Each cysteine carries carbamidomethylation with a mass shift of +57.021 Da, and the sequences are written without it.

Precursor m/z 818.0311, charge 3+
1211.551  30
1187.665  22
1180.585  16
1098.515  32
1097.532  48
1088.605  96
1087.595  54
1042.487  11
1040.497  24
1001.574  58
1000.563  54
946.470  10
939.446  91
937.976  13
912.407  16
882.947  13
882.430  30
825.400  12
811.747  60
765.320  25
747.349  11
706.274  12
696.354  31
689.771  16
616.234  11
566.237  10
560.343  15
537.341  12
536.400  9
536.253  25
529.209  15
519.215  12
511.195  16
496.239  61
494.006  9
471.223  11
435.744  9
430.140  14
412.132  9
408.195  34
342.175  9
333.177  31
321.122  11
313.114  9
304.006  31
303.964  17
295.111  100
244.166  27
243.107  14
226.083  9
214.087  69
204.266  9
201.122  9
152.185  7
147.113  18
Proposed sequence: FM(+15.99)IQGGDFSNQNGTGGESIYGEK 99%
Modifications: oxidation on M2 | Molecular formula: C104H154N28O39S | Monoisotopic mass: 2451.0649 Da | Precursor mass error: +2.7 ppm | Share of listed intensity explained: 42% | Backbone bonds with an ion: 15 of 22 | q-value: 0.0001 | Stretches of unproven order: F1-M2, G5-D7, S9-Q11, S18-I19, G21-E22
Fragment assignments: 147.113 -> y1, 201.122 -> internal SI, 243.107 -> internal NQ, 295.111 -> b2, 333.177 -> y3, 408.195 -> b3, 496.239 -> y4, 536.253 -> b4, 696.354 -> y6, 765.320 -> b7, 825.400 -> y7, 882.430 -> y8, 912.407 -> b8, 939.446 -> y9, 1040.497 -> y10, 1097.532 -> y11, 1211.551 -> y12

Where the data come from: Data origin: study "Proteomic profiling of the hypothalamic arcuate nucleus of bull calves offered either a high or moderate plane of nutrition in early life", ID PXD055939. Sample origin: Bos taurus. The sample: material: hypothalamic arcuate nucleus. Proteins were subjected to digestion with trypsin. Fragment spectra were generated by HCD and measured on Q Exactive HF.